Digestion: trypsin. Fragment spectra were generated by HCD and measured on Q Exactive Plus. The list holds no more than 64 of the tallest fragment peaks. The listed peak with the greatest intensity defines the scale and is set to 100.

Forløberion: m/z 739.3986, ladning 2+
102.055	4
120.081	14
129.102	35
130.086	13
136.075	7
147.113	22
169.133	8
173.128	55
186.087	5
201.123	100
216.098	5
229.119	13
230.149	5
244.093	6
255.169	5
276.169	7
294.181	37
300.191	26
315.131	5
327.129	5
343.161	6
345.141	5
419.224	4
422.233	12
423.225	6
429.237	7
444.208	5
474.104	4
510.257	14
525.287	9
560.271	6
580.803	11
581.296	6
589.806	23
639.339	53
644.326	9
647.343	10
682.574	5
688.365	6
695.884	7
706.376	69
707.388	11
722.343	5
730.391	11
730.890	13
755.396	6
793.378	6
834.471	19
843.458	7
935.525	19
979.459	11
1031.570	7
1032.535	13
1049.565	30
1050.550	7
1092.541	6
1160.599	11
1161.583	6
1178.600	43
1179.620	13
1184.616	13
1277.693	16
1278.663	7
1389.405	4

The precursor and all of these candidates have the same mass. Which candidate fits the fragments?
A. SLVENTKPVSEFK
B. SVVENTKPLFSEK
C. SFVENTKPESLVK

A (SLVENTKPVSEFK). Match counts for b and y ions: 19 for A, 3 for B and 3 for C.

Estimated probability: 0.99
What each peak is:
* 102.06 = immonium E
* 120.08 = immonium F
* 129.10 = y1-H2O
* 130.09 = y1-NH3
* 147.11 = y1
* 173.13 = a2
* 201.12 = b2
* 216.10 = int. NT
* 229.12 = int. VE
* 230.15 = int. TK
* 244.09 = int. EN
* 276.17 = y2-H2O
* 294.18 = y2
* 300.19 = b3
* 327.13 = int. ENT-H2O
* 343.16 = int. VEN
* 345.14 = int. ENT
* 423.23 = y3
* 429.24 = b4
* 444.21 = int. VENT
* 510.26 = y4
* 525.29 = y9^2
* 560.27 = int. PVSEF
* 580.80 = y10-H2O^2
* 581.30 = y10-NH3^2
* 589.81 = y10^2
* 639.34 = y11^2
* 644.33 = b6
* 688.37 = y6-H2O
* 695.88 = y12^2
* 706.38 = y6
* 730.39 = precursor-H2O^2
* 730.89 = precursor-NH3^2
* 755.40 = b7-NH3
* 834.47 = y7
* 935.53 = y8
* 1032.54 = y9-NH3
* 1049.57 = y9
* 1160.60 = y10-H2O
* 1161.58 = y10-NH3
* 1178.60 = y10
* 1184.62 = b11
* 1277.69 = y11